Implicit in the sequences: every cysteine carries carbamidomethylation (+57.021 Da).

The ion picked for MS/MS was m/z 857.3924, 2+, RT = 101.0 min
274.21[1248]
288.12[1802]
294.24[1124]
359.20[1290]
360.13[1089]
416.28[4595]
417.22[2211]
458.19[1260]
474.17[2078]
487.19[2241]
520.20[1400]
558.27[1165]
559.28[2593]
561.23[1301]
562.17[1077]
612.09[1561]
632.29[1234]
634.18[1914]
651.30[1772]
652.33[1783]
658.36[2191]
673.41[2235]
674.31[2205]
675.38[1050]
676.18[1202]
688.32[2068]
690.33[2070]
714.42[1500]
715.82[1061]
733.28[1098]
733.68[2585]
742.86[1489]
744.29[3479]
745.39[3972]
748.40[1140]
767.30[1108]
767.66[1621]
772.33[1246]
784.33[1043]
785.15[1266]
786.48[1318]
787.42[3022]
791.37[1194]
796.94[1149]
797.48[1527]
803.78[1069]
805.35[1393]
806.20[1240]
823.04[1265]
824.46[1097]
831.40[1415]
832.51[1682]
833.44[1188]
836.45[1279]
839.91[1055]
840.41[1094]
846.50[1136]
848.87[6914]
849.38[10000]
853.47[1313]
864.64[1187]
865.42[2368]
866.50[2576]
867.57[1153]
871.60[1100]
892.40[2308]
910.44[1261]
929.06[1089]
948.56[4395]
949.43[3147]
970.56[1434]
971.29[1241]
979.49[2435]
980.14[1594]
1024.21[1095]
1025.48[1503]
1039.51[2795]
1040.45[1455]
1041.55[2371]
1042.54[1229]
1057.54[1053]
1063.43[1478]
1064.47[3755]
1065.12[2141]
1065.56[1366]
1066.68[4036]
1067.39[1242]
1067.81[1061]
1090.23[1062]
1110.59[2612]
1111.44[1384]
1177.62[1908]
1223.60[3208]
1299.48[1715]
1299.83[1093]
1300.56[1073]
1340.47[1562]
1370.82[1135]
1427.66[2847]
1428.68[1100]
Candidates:
- TWSYLDGFADAAGPSR - near certain, 99%
PTMs: none; Mass error: -5.4 ppm; Intensity explained: 29%; Cleavages seen: 9 of 15; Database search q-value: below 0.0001; Protein match: RRM domain-containing protein (AB1Y20_007473, A0AB34IVB2); Measured neutral mass: 1712.770 Da
Matched peaks: p-17^2+ 849.38, p-18^2+ 848.87, y4 416.28, y10 948.56, y8 744.29, y10 isotope 949.43, b9 1041.55, y5 487.19, y7 673.41, b2 288.12, b5 651.30, y11 1063.43, b8 970.56, b4-18 520.20, b7-18 805.35, y3 359.20, b9 isotope 1042.54, y6 558.27, b6-18 748.40

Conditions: The sample under study is from Prymnesium parvum. Sample conditions: strain: 12B1; material: lyophilized cell pellet; extract: tryptic peptides (urea/SDS lysate). Peptides were generated by digestion with trypsin. Fragmentation was carried out by CID, with Orbitrap Fusion as the instrument. Fragment masses are of low resolution, good to about 0.5 m/z.